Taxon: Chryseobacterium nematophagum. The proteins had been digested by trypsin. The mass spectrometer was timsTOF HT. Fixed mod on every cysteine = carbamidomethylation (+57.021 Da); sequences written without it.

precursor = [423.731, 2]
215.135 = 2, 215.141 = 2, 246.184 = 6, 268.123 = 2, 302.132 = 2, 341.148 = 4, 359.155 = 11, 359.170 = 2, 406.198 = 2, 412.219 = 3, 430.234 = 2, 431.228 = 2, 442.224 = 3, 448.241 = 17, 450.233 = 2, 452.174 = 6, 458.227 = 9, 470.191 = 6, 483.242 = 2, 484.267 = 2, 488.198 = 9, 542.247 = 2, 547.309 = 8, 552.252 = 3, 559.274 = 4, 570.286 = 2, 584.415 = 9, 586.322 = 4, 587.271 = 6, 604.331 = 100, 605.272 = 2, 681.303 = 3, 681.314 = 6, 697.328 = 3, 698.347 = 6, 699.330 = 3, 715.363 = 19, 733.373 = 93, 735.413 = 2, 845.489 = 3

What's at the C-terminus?
Lysine, symbol K.

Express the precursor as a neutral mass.
845.447 Da, which is the difference m/z − 1.00728 multiplied by 2.

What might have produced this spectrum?
IEGVSDVK - 0.99

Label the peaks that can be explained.
246.184  y2
448.241  y4
547.309  y5
604.331  y6
733.373  y7
430.234  y4-18
586.322  y6-18
715.363  y7-18
215.141  a2
359.155  internal GVSD

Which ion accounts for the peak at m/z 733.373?
Identity of m/z 733.373: y7 - the last 7 residues (EGVSDVK), charge 1+.